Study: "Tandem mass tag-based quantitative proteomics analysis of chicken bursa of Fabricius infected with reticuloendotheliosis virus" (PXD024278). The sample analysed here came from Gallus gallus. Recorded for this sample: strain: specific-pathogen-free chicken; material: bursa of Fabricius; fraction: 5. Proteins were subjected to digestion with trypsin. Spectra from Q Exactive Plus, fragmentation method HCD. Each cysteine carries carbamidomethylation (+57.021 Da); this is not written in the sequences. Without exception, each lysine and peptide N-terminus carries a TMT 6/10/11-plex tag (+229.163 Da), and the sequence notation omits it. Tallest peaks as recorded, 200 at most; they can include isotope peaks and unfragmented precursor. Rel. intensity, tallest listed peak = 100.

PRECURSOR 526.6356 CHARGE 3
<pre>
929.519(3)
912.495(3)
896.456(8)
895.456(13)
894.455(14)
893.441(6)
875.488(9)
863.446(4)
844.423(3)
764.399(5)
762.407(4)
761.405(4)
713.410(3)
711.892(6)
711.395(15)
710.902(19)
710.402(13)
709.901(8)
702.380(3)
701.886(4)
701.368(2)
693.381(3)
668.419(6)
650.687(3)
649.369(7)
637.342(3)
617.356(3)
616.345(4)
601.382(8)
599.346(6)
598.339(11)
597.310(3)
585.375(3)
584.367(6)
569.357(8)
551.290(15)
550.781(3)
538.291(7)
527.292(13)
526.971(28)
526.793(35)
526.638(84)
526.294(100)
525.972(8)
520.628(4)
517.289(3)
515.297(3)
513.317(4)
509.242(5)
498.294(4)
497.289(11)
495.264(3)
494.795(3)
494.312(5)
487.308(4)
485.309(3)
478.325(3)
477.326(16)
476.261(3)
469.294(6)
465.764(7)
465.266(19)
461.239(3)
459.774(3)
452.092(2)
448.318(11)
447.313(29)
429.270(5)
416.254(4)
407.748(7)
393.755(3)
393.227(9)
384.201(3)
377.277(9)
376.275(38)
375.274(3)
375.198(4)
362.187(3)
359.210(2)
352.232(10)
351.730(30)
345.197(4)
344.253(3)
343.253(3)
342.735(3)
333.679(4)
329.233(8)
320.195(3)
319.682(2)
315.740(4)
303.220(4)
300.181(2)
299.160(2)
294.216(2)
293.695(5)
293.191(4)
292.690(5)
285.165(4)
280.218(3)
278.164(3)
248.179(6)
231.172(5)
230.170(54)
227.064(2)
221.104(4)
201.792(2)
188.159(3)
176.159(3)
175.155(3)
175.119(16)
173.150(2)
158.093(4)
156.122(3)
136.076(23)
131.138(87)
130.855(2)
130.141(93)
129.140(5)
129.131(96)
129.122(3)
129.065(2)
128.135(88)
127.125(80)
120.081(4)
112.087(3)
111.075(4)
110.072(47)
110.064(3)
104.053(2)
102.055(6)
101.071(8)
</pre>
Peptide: RISVEDGDTK, 90%
Modified residues: only the fixed ones
Molecular formula: C61[13C]8H118N16[15N]2O23
Theoretical neutral mass: 1576.8826 Da
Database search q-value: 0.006
Precursor neutral mass: 1576.885 Da
Stretches of unproven order: R1-V4, G7-D8
Ion assignments: 102.06 -> immonium E; 112.09 -> immonium R-NH3; 127.13 -> tag reporter; 128.14 -> tag reporter; 129.13 -> tag reporter; 129.14 -> tag reporter; 130.14 -> tag reporter; 131.14 -> tag reporter; 230.17 -> cleaved tag; 231.17 -> cleaved tag iso1; 376.28 -> y1; 377.28 -> y1 iso1; 407.75 -> b5^2; 465.27 -> b6^2; 465.76 -> b6^2 iso1; 477.33 -> y2; 478.33 -> y2 iso1; 520.63 -> p-H2O^3; 526.64 -> p^3; 526.97 -> p^3 iso1; 551.29 -> b8^2; 569.36 -> b3-NH3; 649.37 -> y4; 668.42 -> b4-NH3; 764.40 -> y5; 893.44 -> y6; 912.50 -> b6-NH3; 929.52 -> b6